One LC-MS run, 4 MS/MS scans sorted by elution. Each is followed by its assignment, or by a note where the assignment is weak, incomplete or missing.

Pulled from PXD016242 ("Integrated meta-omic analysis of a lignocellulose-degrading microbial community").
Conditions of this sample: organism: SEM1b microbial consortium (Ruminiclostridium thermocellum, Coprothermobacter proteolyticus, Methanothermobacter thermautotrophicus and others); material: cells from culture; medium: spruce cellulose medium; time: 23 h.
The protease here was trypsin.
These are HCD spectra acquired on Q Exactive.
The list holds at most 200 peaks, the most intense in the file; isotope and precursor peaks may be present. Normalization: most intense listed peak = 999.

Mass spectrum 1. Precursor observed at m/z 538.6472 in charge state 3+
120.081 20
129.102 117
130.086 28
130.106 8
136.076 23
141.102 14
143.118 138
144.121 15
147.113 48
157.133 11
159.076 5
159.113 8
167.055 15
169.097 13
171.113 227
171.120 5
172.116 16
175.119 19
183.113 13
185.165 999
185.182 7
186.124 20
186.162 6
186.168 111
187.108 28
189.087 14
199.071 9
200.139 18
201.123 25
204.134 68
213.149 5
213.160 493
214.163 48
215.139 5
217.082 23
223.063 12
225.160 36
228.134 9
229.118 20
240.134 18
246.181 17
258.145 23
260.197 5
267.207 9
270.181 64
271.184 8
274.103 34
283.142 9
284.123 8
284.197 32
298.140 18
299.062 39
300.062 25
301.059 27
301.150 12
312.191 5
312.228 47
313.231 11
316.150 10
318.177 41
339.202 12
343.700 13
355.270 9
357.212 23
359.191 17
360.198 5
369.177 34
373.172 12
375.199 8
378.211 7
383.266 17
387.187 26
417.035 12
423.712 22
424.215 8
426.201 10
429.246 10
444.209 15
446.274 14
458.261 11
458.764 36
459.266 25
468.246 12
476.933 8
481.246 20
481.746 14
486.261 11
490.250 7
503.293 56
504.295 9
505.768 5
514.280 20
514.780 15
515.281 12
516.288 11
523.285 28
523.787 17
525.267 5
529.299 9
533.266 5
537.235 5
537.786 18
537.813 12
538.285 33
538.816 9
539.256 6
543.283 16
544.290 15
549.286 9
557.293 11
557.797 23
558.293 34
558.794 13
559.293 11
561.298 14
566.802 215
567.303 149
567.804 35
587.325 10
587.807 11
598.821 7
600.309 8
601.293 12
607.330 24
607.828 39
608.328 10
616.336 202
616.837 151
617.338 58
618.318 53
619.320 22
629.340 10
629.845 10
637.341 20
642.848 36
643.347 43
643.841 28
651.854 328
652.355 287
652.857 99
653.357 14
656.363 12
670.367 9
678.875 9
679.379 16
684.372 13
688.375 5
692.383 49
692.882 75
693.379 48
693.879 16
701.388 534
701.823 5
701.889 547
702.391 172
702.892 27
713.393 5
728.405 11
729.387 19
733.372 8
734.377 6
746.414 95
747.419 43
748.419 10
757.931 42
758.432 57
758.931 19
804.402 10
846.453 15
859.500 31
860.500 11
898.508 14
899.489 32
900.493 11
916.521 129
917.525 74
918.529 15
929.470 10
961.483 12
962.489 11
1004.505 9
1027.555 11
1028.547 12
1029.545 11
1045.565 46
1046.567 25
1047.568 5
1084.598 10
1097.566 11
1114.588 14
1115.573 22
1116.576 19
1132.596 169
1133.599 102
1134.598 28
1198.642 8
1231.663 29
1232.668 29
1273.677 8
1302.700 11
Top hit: VIVAVSEGIKDK[+57.0215]NGK, probability 70% or something else, probability 30%
Explained peaks: y1 = 147.113, y2 = 204.134, y3 = 318.177, y4 = 503.293, y5 = 618.318, y6 = 746.414, y7 = 859.500, y8 = 916.521, y8²⁺ = 458.764, y9 = 1045.565, y9²⁺ = 523.285, y10 = 1132.596, y10²⁺ = 566.802, y11 = 1231.663, y11²⁺ = 616.336, y12 = 1302.700, y12²⁺ = 651.854, y13²⁺ = 701.388, y14²⁺ = 757.931, b2 = 213.160, b3 = 312.228, b4 = 383.266, y1-H2O = 129.102, y1-NH3 = 130.086, y2-H2O = 186.124, y2-NH3 = 187.108, y3-NH3 = 301.150, y5-H2O = 600.309, y5-NH3 = 601.293, y6-H2O = 728.405, y6-NH3 = 729.387, y8-H2O = 898.508, y8-NH3 = 899.489, y9-H2O = 1027.555, y9-H2O²⁺ = 514.280, y10-H2O = 1114.588, y10-NH3 = 1115.573, y10-H2O²⁺ = 557.797, y10-NH3²⁺ = 558.293, y11-H2O²⁺ = 607.330, y11-NH3²⁺ = 607.828, y12-H2O²⁺ = 642.848, y12-NH3²⁺ = 643.347, y13-H2O²⁺ = 692.383, y13-NH3²⁺ = 692.882, a2 = 185.165, a4 = 355.270, int. VA-CO = 143.118, int. VA = 171.113, int. SE-CO = 189.087, int. SE-H2O = 199.071, int. SE = 217.082, int. AVS-H2O = 240.134, int. AVS = 258.145, int. VAV = 270.181, int. SEG = 274.103, int. IVA = 284.197, int. VSE-H2O = 298.140, int. VSE = 316.150, int. IKD = 357.212, int. VSEG = 373.172, int. AVSE = 387.187, int. KDK[+57.0215] = 429.246, y1-H2O M+1 = 130.106, int. VA-CO M+1 = 144.121, int. VA M+1 = 172.116, b2 M+1 = 214.163, int. VAV M+1 = 271.184, b3 M+1 = 313.231, y8²⁺ M+1 = 459.266, y4 M+1 = 504.295, y9-H2O²⁺ M+1 = 514.780, y9-H2O²⁺ M+2 = 515.281, y9²⁺ M+1 = 523.787, y10-NH3²⁺ M+1 = 558.794, y10-NH3²⁺ M+2 = 559.293, y10²⁺ M+1 = 567.303, y10²⁺ M+2 = 567.804, y11-NH3²⁺ M+1 = 608.328, y11²⁺ M+1 = 616.837, y11²⁺ M+2 = 617.338, y5 M+1 = 619.320, y12²⁺ M+1 = 652.355, y12²⁺ M+2 = 652.857, y12²⁺ M+3 = 653.357, y13-NH3²⁺ M+1 = 693.379, y13-NH3²⁺ M+2 = 693.879, y13²⁺ M+1 = 701.889, y13²⁺ M+2 = 702.391, y13²⁺ M+3 = 702.892, y6 M+1 = 747.419, y6 M+2 = 748.419, y14²⁺ M+1 = 758.432, y14²⁺ M+2 = 758.931, y7 M+1 = 860.500, y8-NH3 M+1 = 900.493, y8 M+1 = 917.525, y8 M+2 = 918.529, y9 M+1 = 1046.567, y9 M+2 = 1047.568, y10-NH3 M+1 = 1116.576, y10 M+1 = 1133.599, y10 M+2 = 1134.598, y11 M+1 = 1232.668

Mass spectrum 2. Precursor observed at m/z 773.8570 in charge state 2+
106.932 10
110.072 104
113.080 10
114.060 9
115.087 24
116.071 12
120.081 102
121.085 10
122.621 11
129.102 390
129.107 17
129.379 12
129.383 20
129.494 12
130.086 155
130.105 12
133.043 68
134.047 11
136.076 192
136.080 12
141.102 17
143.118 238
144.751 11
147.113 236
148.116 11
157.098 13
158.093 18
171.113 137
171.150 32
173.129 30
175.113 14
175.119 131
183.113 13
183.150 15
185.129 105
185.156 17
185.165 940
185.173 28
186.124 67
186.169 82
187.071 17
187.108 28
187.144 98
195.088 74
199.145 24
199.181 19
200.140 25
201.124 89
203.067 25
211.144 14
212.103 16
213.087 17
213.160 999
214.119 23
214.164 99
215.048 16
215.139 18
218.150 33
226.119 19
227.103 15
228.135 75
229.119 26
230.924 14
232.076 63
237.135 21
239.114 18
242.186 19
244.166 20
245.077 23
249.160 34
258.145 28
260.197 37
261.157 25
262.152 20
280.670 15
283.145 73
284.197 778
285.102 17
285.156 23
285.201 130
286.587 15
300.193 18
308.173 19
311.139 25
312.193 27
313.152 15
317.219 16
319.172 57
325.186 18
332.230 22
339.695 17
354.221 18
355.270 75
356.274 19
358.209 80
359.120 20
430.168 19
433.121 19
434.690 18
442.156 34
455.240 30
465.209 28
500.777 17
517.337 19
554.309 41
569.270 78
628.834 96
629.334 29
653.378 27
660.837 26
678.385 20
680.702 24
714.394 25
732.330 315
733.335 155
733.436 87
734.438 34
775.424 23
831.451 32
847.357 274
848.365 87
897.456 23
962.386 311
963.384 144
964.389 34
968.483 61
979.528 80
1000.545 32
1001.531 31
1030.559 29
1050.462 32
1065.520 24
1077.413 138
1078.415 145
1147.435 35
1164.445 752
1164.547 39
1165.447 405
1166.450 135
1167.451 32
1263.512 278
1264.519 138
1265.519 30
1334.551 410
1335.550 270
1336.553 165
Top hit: VIAVSDN[+0.9840]DYSYGSR, probability 99%
PTMs: deamidation on N7 | Calculated monoisotopic mass: 1545.6947 Da | Intensity explained: 68% | From protein: Glycosyl transferase group 1 (Cthe_3114, A3DK30) | Position in protein: 44-57 | Species: Acetivibrio thermocellus
Explained peaks: y1 = 175.119, y2 = 262.152, y3 = 319.172, y5 = 569.270, y6 = 732.330, y7 = 847.357, y8 = 962.386, y9 = 1077.413, y10 = 1164.445, y11 = 1263.512, y12 = 1334.551, b2 = 213.160, b3 = 284.197, y1-NH3 = 158.093, y4-NH3 = 465.209, a2 = 185.165, int. AV-CO = 143.118, int. AV = 171.113, int. IA = 185.129, int. VS = 187.108, int. SD = 203.067, int. AVS = 258.145, int. SDN[+0.9840]D = 433.121, immonium Y = 136.076, a2 M+1 = 186.169, b2 M+1 = 214.164, b3 M+1 = 285.201, y6 M+1 = 733.335, y7 M+1 = 848.365, y8 M+1 = 963.384, y8 M+2 = 964.389, y9 M+1 = 1078.415, y10 M+1 = 1165.447, y10 M+2 = 1166.450, y10 M+3 = 1167.451, y11 M+1 = 1264.519, y11 M+2 = 1265.519, y12 M+1 = 1335.550, y12 M+2 = 1336.553

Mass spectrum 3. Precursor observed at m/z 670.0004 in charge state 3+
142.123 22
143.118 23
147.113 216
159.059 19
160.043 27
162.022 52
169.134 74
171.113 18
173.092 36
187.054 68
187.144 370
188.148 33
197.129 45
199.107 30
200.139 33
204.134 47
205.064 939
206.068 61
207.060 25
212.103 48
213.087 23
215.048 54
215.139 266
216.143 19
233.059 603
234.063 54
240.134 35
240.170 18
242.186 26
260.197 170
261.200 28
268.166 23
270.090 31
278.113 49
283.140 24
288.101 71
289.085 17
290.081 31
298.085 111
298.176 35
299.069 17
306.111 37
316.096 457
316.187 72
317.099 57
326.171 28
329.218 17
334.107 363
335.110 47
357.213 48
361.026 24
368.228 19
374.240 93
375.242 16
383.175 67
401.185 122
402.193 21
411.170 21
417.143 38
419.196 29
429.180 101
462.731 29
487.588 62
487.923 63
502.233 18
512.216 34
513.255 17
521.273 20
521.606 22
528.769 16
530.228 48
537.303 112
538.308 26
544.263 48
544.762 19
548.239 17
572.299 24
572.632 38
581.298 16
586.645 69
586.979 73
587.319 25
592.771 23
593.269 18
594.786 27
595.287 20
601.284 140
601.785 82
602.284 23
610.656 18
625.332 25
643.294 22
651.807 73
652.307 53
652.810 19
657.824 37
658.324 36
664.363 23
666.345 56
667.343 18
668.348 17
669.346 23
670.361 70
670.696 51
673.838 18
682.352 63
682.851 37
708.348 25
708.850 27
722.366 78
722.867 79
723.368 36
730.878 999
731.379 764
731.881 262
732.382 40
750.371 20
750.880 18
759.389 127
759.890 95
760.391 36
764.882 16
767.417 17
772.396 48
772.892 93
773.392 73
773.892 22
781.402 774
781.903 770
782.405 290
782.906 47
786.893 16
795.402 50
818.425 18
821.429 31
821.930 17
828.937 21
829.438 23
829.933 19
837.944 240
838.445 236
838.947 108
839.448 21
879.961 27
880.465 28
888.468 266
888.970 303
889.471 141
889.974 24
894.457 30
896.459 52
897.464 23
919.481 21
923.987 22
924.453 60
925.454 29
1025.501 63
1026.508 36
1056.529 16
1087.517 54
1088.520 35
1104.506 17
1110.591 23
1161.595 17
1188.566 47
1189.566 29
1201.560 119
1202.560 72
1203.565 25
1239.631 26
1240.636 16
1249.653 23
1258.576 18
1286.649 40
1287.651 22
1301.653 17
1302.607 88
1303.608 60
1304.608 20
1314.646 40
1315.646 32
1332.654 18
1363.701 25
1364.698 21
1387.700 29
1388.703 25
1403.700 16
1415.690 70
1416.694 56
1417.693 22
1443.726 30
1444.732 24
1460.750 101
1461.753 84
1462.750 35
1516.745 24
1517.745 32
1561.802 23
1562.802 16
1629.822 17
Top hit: C[+57.0215]ATITPNAQRVEEYNLK selected as M+1, probability 90%
PTMs: carbamidomethylation on C1 | Calculated monoisotopic mass: 2005.9891 Da | Intensity explained: 47% | From protein: Isocitrate dehydrogenase [NADP] (Cthe_0285, A3DC45) | Position in protein: 73-89 | Species: Acetivibrio thermocellus
Explained peaks: y1 = 147.113, y2 = 260.197, y3 = 374.240, y4 = 537.303, y5 = 666.345, y7 = 894.457, y10 = 1249.653, y10²⁺ = 625.332, y11 = 1363.701, y11²⁺ = 682.352, y12 = 1460.750, y12²⁺ = 730.878, y13 = 1561.802, y13²⁺ = 781.402, y14²⁺ = 837.944, y15²⁺ = 888.468, y16²⁺ = 923.987, y2-H2O = 242.186, y3-NH3 = 357.213, y9-NH3 = 1161.595, y9-NH3²⁺ = 581.298, y11-NH3²⁺ = 673.838, y12-NH3 = 1443.726, y12-NH3²⁺ = 722.366, y13-H2O²⁺ = 772.396, y13-NH3²⁺ = 772.892, y14-H2O²⁺ = 828.937, y14-NH3²⁺ = 829.438, y15-NH3²⁺ = 879.961, int. PNA = 283.140, int. TIT-H2O = 298.176, int. TIT = 316.187, y2 M+1 = 261.200, y3 M+1 = 375.242, y4 M+1 = 538.308, y5 M+1 = 667.343, y11²⁺ M+1 = 682.851, y12-NH3²⁺ M+1 = 722.867, y12-NH3²⁺ M+2 = 723.368, y12²⁺ M+1 = 731.379, y12²⁺ M+2 = 731.881, y12²⁺ M+3 = 732.382, y13-NH3²⁺ M+1 = 773.392, y13-NH3²⁺ M+2 = 773.892, y13²⁺ M+1 = 781.903, y13²⁺ M+2 = 782.405, y13²⁺ M+3 = 782.906, y14-NH3²⁺ M+1 = 829.933, y14²⁺ M+1 = 838.445, y14²⁺ M+2 = 838.947, y14²⁺ M+3 = 839.448, y15-NH3²⁺ M+1 = 880.465, y15²⁺ M+1 = 888.970, y15²⁺ M+2 = 889.471, y15²⁺ M+3 = 889.974, y11 M+1 = 1364.698, y12-NH3 M+1 = 1444.732, y12 M+1 = 1461.753, y12 M+2 = 1462.750, y13 M+1 = 1562.802

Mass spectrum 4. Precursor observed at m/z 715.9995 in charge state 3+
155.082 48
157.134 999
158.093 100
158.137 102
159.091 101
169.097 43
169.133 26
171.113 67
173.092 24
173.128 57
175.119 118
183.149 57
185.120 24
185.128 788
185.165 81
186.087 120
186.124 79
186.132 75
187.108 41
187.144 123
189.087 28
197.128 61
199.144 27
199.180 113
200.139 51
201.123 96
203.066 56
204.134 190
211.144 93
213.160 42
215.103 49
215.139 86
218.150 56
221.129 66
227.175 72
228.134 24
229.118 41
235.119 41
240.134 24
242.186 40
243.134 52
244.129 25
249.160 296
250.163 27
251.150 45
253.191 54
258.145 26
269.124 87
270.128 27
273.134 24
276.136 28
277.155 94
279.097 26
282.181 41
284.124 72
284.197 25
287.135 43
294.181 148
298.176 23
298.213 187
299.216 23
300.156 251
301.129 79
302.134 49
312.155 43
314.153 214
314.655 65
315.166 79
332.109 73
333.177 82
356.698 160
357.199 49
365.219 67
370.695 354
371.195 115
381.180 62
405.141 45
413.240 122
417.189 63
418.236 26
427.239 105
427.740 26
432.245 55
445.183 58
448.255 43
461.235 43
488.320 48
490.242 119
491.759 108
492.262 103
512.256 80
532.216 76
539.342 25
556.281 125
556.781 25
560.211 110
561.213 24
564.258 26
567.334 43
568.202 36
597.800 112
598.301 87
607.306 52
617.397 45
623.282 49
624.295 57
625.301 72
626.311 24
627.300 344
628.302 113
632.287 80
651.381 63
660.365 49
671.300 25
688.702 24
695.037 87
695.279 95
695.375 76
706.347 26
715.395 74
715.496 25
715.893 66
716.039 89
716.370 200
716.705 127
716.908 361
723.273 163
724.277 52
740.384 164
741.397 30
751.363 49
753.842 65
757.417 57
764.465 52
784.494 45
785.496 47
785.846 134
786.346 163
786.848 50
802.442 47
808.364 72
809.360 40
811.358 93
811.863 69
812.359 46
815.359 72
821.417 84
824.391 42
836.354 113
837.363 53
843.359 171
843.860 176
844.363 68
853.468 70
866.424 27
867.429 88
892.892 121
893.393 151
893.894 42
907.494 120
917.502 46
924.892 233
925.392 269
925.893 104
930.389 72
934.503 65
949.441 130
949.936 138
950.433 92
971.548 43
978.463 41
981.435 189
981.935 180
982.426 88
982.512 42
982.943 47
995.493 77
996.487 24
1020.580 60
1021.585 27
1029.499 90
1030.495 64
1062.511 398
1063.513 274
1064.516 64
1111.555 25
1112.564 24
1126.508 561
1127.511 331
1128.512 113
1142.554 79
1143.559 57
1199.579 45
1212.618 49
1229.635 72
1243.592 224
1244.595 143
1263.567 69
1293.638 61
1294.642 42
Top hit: AILYDGSFH[+15.9949]PVDSSEM[+15.9949]AFK, probability 25% or something else, probability 75%
Explained peaks: y2 = 294.181, y3 = 365.219, y4 = 512.256, y7 = 815.359, y8 = 930.389, y10 = 1126.508, y14²⁺ = 785.846, y15²⁺ = 843.359, y16²⁺ = 924.892, y17²⁺ = 981.435, b2 = 185.128, b3 = 298.213, b8 = 867.429, y2-NH3 = 277.155, y4-CH4SO = 448.255, y5-H2O = 623.282, y7-CH4SO = 751.363, y10-CH4SO = 1062.511, y14-CH4SO²⁺ = 753.842, y15-CH4SO²⁺ = 811.358, y16-CH4SO²⁺ = 892.892, y17-CH4SO²⁺ = 949.441, a2 = 157.134, int. VDS-H2O = 284.124, int. VDS = 302.134, int. PVD = 312.155, int. GSFH[+15.9949] = 445.183, a2 M+1 = 158.137, b3 M+1 = 299.216, y14²⁺ M+1 = 786.346, y14²⁺ M+2 = 786.848, y15-CH4SO²⁺ M+1 = 811.863, y15-CH4SO²⁺ M+2 = 812.359, y15²⁺ M+1 = 843.860, y15²⁺ M+2 = 844.363, y16-CH4SO²⁺ M+1 = 893.393, y16-CH4SO²⁺ M+2 = 893.894, y16²⁺ M+1 = 925.392, y16²⁺ M+2 = 925.893, y17-CH4SO²⁺ M+1 = 949.936, y17-CH4SO²⁺ M+2 = 950.433, y17²⁺ M+1 = 981.935, y10-CH4SO M+1 = 1063.513, y10-CH4SO M+2 = 1064.516, y10 M+1 = 1127.511, y10 M+2 = 1128.512